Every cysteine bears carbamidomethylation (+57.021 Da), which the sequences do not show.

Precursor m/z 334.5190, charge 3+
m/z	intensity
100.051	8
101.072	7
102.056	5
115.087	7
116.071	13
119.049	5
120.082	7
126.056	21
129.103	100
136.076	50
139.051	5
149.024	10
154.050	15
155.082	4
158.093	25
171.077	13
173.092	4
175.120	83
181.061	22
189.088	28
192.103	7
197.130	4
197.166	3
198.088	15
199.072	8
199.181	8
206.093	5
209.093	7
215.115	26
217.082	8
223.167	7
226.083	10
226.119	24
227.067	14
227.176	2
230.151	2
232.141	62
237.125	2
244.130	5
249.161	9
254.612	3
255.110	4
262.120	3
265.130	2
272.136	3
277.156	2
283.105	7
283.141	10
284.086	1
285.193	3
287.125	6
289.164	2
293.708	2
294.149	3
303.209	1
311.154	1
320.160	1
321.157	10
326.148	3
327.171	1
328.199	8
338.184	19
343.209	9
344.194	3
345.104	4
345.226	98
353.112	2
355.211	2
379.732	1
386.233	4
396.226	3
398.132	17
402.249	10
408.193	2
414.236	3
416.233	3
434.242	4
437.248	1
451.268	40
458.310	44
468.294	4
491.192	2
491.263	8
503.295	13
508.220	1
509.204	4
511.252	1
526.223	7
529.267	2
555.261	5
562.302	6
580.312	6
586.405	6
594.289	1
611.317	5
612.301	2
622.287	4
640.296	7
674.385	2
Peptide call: QDGDKIIGR
Certainty: secure, 99%
Precursor error: +5.0 ppm
Bond coverage: 7 of 8
Protein: ArgE/DapE family peptidase (HMPREF9195_02074, A0AA87TE75)
Observed mass: 1000.535 Da
Fragment matches: [(345.226, "y3"), (175.120, "y1"), (232.141, "y2"), (458.310, "y4"), (215.115, "y2-NH3"), (158.093, "y1-NH3"), (398.132, "b4-H2O"), (227.067, "b2-NH3"), (226.083, "b2-H2O"), (328.199, "y3-NH3"), (526.223, "b5-H2O"), (283.105, "b3-H2O"), (101.072, "a1"), (640.296, "b6-NH3"), (586.405, "y5"), (414.236, "int(GDKI)"), (285.193, "y5-NH3²⁺"), (293.708, "y5²⁺"), (437.248, "y8²⁺"), (379.732, "y7²⁺"), (284.086, "b3-NH3"), (320.160, "b6-H2O²⁺")]

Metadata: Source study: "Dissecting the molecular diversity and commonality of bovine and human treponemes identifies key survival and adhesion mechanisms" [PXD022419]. The sample: organism: Treponema sp. T19; material: cell pellet. The protein sample was treated with trypsin for digestion. Measurements were performed with Q Exactive as the instrument.